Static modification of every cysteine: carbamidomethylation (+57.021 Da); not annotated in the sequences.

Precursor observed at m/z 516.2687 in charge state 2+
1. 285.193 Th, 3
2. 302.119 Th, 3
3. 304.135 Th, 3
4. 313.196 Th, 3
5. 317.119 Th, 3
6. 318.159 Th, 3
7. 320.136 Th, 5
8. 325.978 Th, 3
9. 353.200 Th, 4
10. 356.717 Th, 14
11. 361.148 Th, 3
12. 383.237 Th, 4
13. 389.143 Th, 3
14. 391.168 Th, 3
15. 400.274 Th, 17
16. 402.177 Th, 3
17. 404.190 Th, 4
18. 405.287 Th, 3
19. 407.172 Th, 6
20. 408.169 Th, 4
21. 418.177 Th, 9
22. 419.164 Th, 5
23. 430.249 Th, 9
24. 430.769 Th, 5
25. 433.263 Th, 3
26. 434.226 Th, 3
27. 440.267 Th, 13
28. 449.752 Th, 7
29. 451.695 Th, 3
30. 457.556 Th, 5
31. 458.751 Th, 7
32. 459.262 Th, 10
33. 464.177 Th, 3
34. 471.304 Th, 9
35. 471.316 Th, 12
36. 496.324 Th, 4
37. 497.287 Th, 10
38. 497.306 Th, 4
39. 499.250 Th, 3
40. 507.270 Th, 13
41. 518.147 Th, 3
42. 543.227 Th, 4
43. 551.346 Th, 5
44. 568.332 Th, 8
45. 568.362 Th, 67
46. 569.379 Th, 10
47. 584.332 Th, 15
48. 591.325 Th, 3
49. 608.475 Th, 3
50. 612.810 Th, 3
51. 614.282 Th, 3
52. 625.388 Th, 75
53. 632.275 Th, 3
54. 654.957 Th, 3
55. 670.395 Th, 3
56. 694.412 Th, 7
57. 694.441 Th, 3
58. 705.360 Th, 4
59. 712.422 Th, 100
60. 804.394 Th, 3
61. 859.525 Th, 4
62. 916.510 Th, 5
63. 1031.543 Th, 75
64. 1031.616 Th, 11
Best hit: DGFSGPAPRK
Confidence in the match: 99%
Modifications: none
Elemental formula: C45H70N14O14
Measured neutral mass: 1030.523 Da
Order taken from the database: P8-K10
Assigned peaks: 302.12 [b3-H2O], 313.20 [y6++], 356.72 [y7++], 383.24 [y3-NH3], 389.14 [b4-H2O], 400.27 [y3], 430.25 [y8++], 449.75 [y9-H2O++], 458.75 [y9++], 464.18 [b5], 471.30 [y4], 507.27 [p-H2O++], 543.23 [b6-H2O], 551.35 [y5-NH3], 568.36 [y5], 625.39 [y6], 632.28 [b7], 694.41 [y7-H2O], 712.42 [y7], 916.51 [y9], 1031.54 [p]

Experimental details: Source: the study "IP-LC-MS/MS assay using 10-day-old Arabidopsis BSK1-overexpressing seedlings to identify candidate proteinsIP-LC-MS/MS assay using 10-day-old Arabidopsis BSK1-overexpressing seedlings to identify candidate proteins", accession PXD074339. The specimen is from Arabidopsis thaliana. Experimental condition: material: seedlings; time: 10 days; extract: anti-GFP immunoprecipitation. For digestion, trypsin was used. Instrument: timsTOF Pro (fragmentation by CID).